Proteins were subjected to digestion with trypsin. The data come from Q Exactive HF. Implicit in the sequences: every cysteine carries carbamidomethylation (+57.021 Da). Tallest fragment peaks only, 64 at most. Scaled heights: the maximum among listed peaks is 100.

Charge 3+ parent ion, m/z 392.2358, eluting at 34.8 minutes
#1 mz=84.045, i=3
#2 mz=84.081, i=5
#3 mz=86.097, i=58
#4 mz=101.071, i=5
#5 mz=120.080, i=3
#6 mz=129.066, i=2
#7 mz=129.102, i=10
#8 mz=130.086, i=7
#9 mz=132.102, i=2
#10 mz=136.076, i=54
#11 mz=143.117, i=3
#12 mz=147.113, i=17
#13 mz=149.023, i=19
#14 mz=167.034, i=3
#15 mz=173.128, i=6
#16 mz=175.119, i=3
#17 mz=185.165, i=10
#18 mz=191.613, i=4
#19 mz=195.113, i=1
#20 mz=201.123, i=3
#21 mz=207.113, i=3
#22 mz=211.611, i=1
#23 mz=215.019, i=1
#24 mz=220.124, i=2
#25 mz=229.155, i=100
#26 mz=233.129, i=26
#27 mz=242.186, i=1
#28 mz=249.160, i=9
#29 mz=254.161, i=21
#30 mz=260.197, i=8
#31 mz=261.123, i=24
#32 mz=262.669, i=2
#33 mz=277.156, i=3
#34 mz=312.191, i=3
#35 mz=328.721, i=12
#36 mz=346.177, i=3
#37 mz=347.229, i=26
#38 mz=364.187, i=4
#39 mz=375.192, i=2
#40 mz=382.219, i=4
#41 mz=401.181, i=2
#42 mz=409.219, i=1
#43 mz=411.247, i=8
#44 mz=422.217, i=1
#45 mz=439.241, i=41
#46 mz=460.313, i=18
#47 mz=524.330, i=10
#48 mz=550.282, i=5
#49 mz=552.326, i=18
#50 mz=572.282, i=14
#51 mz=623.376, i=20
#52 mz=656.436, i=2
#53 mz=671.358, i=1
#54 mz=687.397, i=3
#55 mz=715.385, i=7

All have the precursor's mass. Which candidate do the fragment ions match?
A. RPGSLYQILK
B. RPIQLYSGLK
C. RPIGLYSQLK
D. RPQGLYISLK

Candidate D: RPQGLYISLK. Count the b and y ions that match: 3 for A, 3 for B, 3 for C and 13 for D.

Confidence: secure, 99%
Marked peaks:
84.045 Imm-Q-NH3
84.081 Imm-K-NH3
86.097 Imm-L/I
101.071 Imm-Q
129.102 y1-H2O
130.086 y1-NH3
136.076 Imm-Y
147.113 y1
173.128 IS-CO internal
191.613 b3++
201.123 IS internal
211.611 b4-NH3++
220.124 b4++
242.186 y2-H2O
249.160 LY-CO internal
254.161 b2
260.197 y2
277.156 LY internal
312.191 y5++
346.177 YIS-H2O internal
347.229 y3
364.187 YIS internal
382.219 b3
411.247 a4
422.217 b4-NH3
439.241 b4
460.313 y4
524.330 a5
552.326 b5
623.376 y5
687.397 a6
715.385 b6